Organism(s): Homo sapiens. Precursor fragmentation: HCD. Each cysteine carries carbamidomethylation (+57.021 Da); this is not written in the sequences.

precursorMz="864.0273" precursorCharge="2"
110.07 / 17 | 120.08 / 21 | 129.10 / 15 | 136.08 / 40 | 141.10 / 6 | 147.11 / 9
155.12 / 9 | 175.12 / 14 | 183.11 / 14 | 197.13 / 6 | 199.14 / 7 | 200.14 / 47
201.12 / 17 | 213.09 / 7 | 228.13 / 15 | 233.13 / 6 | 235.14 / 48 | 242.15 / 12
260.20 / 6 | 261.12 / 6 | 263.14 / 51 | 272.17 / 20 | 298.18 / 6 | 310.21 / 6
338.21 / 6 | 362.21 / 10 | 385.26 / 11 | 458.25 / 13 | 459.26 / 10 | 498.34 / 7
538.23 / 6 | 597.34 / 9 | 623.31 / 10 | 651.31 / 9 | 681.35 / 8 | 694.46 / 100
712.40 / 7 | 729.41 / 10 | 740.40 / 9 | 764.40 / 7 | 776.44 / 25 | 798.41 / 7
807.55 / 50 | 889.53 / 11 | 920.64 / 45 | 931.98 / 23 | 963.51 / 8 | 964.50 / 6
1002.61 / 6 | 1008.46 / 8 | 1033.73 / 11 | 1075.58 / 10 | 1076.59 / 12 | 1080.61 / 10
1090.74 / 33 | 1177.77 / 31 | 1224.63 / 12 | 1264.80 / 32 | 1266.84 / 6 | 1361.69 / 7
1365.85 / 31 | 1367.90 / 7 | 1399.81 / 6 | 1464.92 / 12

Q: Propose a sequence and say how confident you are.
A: YVVTSSGLLLPVLLPR, probability 99%

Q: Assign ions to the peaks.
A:
136.08: immonium Y
175.12: y1
183.11: internal VT-H2O
197.13: internal PV
199.14: internal VV
201.12: internal VT
235.14: a2
263.14: b2
272.17: y2
310.21: internal LPV
362.21: b3
385.26: y3
498.34: y4
694.46: y6
807.55: y7
920.64: y8
1033.73: y9
1090.74: y10
1177.77: y11
1264.80: y12
1365.85: y13
1464.92: y14